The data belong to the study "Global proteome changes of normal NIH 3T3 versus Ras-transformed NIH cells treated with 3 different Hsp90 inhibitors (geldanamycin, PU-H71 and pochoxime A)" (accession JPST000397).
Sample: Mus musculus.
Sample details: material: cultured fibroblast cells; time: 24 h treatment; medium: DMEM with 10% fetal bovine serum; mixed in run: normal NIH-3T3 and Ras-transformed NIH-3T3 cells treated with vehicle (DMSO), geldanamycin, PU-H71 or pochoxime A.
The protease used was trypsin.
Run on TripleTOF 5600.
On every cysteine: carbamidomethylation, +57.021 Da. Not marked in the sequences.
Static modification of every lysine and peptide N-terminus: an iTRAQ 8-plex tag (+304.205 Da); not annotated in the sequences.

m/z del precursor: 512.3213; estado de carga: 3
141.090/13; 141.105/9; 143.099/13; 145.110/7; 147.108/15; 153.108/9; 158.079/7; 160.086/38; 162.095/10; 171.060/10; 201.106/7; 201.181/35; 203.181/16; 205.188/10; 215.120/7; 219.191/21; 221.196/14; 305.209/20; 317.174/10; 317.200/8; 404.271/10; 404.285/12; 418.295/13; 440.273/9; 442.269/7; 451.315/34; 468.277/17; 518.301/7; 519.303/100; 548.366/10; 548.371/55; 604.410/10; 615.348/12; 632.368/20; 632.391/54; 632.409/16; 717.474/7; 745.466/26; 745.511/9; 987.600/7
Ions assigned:
| m/z | ion |
|---|---|
| 305.209 | intact tag |
| 404.285 | b(1) |
| 451.315 | y(1) |
| 519.303 | b(2) |
| 548.371 | y(2) |
| 632.391 | b(3) |
| 717.474 | a(4) |
| 745.466 | b(4) |
| 987.600 | b(6) |
ID: VDLILEPK
Probability: 0.99
Mods: only the fixed ones; Molecular formula: C57[13C]14H123N15[15N]2O19; Monoisotopic mass: 1533.9592 Da; Precursor mass error: -11.1 ppm; Bonds covered: 6 of 7; Taxon: Mus musculus; Neutral mass: 1533.942 Da